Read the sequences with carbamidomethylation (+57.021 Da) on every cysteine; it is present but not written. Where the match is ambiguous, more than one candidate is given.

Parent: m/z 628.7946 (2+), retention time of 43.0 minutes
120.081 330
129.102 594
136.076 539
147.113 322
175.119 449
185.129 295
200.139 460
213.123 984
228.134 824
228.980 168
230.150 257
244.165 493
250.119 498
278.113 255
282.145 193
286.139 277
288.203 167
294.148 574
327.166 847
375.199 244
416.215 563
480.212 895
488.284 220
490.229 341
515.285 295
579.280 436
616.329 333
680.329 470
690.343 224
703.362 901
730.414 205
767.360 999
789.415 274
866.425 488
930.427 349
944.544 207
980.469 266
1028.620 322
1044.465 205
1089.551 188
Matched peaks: y(1)-H2O = 129.102 | imm(Y) = 136.076 | y(1) = 147.113 | a(2) = 185.129 | int(IN-CO) = 200.139 | b(2) = 213.123 | int(IN) = 228.134 | y(2)-CH4SO = 230.150 | int(NY-CO) = 250.119 | int(NY) = 278.113 | int(VGE) = 286.139 | y(2) = 294.148 | b(3) = 327.166 | y(4)-CH4SO = 416.215 | y(4) = 480.212 | b(4) = 490.229 | y(5)-CH4SO = 515.285 | y(5) = 579.280 | y(6)-CH4SO = 616.329 | y(6) = 680.329 | y(7)-CH4SO = 703.362 | y(7) = 767.360 | y(8)-CH4SO = 866.425 | y(8) = 930.427 | y(9)-CH4SO = 980.469 | y(9) = 1044.465
First choice: [+42.0106]-GINYSTVGEM[+15.9949]K
Confidence: 99%
Elemental formula: C53H85N13O20S; Calculated mass: 1255.5755 Da; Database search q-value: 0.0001; Precursor neutral mass: 1255.575 Da; Residues the ladder does not order: G1-I2, G8-E9

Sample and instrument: Sample details: organism: Metallosphaera javensis; material: whole cells; treatment: none (host monoculture). Enzyme used for proteolysis: trypsin. Mass spectrometer Orbitrap Exploris 480, fragmentation HCD.